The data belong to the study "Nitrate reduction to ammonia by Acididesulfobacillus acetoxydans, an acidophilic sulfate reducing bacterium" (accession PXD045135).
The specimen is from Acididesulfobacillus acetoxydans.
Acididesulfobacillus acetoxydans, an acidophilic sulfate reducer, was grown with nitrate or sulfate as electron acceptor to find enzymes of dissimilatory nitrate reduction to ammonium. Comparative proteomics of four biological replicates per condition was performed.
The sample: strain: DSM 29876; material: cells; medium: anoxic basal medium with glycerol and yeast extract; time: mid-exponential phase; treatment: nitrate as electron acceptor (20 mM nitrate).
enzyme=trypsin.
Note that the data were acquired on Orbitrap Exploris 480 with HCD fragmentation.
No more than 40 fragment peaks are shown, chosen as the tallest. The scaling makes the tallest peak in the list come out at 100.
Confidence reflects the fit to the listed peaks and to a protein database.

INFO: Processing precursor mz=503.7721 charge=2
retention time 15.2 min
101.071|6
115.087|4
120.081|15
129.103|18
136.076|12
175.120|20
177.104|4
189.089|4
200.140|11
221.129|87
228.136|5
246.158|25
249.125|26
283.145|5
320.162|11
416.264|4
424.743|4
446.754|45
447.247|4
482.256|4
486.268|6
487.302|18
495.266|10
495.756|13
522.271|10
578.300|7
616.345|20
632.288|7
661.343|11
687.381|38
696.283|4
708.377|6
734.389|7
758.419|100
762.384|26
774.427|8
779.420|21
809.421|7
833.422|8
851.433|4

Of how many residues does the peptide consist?
The peptide is 9 residues long.

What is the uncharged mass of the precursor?
Multiplying (m/z − 1.00728) by 2 gives a neutral mass of 1005.530 Da.

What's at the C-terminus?
Residue: arginine (R).

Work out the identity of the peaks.
101.071 = immonium Q, 120.081 = immonium F, 175.120 = y1, 221.129 = a2, 249.125 = b2, 320.162 = b3, 416.264 = y3, 487.302 = y4, 616.345 = y5, 687.381 = y6, 758.419 = y7

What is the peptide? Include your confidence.
TFAAEAIQR (near certain, 99%)
Likely also present: DTLRFEAR/2 at m/z 504.27, with 246.158 = y2, 486.268 = b4, 522.271 = y4, 762.384 = b6, 833.422 = b7